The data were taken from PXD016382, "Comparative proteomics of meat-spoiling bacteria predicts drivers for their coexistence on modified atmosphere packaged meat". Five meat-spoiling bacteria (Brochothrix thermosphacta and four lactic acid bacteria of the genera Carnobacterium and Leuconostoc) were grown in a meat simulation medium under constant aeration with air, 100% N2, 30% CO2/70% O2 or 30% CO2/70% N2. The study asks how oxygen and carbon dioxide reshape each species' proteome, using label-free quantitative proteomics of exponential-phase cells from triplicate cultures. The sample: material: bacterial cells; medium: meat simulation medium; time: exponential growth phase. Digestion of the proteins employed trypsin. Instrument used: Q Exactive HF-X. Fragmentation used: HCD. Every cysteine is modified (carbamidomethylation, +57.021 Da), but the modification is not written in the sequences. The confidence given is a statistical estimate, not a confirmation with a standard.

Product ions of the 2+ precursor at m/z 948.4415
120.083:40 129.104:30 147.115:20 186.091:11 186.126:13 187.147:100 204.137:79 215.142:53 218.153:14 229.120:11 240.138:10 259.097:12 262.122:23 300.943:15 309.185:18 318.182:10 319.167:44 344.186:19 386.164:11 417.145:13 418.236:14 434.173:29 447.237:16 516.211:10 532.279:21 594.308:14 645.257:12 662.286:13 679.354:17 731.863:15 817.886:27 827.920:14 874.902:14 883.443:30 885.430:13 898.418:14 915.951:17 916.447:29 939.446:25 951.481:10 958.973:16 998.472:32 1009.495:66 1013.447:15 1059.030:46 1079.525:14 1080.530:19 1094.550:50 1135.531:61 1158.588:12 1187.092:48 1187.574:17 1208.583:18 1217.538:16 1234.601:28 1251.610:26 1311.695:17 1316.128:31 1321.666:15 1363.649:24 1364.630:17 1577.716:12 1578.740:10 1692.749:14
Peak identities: 204.137: y2; 1135.531: y10; 319.167: y3; 120.083: F immonium; 998.472: y9; 129.104: y1-H2O; 883.443: y8; 434.173: b4; 1234.601: y11; 817.886: y15^2; 939.446: parent-H2O^2; 1363.649: y12; 262.122: b2; 532.279: y5; 147.115: y1; 679.354: y6; 1217.538: b11; 731.863: y13^2; 1013.447: b9; 898.418: b8; 418.236: y4; 874.902: y16^2; 1692.749: b15; 662.286: b6; 417.145: b4-NH3; 186.126: y2-H2O; 1577.716: b14; 645.257: b6-NH3; 229.120: int. VE; 516.211: b5-NH3
Match: FNGDVEVHDGFFNVN[+0.9840]GK (prob. 99%)
Modified residues: deamidation on N15; Calculated monoisotopic mass: 1894.8486 Da; Mass error: +10.5 ppm; Protein's organism: Carnobacterium maltaromaticum; Neutral mass: 1894.868 Da